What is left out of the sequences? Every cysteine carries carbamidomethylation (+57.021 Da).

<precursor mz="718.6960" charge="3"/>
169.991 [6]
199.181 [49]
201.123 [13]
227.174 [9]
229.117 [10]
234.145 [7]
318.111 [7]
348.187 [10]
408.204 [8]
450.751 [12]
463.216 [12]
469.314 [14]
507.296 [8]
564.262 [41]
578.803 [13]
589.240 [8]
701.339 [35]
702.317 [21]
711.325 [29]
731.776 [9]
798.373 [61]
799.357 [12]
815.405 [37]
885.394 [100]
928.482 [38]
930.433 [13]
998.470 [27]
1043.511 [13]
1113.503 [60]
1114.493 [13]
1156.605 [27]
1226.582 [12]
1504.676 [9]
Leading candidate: ILK(+114.04)GECLLDLSSFTDNSK, 99%
Modifications: a diglycine remnant of ubiquitin on K3
Theoretical neutral mass: 2153.0674 Da
Precursor mass error: -0.6 ppm
Share of listed intensity explained: 79%
Cleavages seen: 13 of 17
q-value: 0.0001
Protein's organism: Mus musculus
Observed mass: 2153.066 Da
Interpreted peaks: y2 (234.145) | y3 (348.187) | y4 (463.216) | y5 (564.262) | y6 (711.325) | y7 (798.373) | y8 (885.394) | y9 (998.470) | y10 (1113.503) | y11 (1226.582) | b2 (227.174) | b3 (469.314) | b6 (815.405) | b6^2+ (408.204) | b7 (928.482) | b9 (1156.605) | b9^2+ (578.803) | a2 (199.181) | internal LS (201.123) | internal LD (229.117) | internal K(+114.04)GEC (589.240)

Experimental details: Source organism: Mus musculus. The digestion used trypsin. Instrument: Q Exactive, HCD.